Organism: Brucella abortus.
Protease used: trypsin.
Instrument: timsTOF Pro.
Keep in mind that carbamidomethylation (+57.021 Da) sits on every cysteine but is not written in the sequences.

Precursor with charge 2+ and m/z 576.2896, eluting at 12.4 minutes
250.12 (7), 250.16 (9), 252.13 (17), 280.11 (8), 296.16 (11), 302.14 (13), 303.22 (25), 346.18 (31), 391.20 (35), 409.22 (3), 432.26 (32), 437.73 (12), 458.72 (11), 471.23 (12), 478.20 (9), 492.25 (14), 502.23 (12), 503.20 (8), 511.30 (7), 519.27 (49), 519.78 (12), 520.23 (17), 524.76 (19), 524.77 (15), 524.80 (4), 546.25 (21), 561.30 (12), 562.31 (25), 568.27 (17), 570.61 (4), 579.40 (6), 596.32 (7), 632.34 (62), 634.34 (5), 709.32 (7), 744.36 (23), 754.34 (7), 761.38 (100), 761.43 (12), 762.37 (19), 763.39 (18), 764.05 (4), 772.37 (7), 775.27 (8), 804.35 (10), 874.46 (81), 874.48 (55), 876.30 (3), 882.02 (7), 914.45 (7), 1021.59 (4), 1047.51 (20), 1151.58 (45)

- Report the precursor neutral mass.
  It comes to 1150.565 Da, via (m/z − 1.00728) × 2.

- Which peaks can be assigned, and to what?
  * 303.22 = y2+
* 432.26 = y3+
* 561.30 = y4+
* 632.34 = y5+
* 761.38 = y6+
* 874.46 = y7+
* 437.73 = y7++
* 519.27 = y8++
* 391.20 = b3+
* 520.23 = b4+
* 744.36 = y6-NH3+
* 502.23 = b4-H2O+
* 250.12 = a2+
* 492.25 = a4+

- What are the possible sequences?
  NYIEAEEKR [0.99]

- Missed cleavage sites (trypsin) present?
  1, on the C-terminal side of K8.

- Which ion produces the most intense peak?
  At m/z 761.38: y6+, corresponding to the last 6 residues (EAEEKR), charge 1+.

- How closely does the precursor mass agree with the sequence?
  By calculation the m/z is 576.2882, which means an error of +2.4 ppm.